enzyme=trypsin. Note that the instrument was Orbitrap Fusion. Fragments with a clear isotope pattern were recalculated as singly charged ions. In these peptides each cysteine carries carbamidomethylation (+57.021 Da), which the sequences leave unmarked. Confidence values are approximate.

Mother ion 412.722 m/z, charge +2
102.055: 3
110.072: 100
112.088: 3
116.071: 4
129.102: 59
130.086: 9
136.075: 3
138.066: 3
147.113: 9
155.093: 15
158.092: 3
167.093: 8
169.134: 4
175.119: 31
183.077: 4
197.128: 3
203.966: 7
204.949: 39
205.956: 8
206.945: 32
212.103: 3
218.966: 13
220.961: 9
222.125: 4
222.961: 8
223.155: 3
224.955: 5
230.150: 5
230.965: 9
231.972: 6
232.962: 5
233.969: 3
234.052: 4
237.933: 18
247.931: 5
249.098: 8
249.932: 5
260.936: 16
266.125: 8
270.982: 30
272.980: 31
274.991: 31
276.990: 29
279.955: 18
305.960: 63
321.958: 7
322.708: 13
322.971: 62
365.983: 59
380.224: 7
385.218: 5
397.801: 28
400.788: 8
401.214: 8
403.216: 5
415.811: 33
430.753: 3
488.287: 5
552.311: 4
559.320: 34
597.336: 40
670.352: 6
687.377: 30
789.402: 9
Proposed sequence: HQAALER
Probability correct: 95%
PTMs: none
Elemental formula: C34H57N13O11
Backbone bonds with an ion: 4 of 6
Precursor neutral mass: 823.429 Da
Order taken from the database: A4-E6
Interpreted peaks: 175.12 = y1, 488.29 = y4, 559.32 = y5, 687.38 = y6, 266.13 = b2, 158.09 = y1-NH3, 670.35 = y6-NH3, 249.10 = b2-NH3, 102.06 = imm. E, 110.07 = imm. H, 112.09 = imm. R-NH3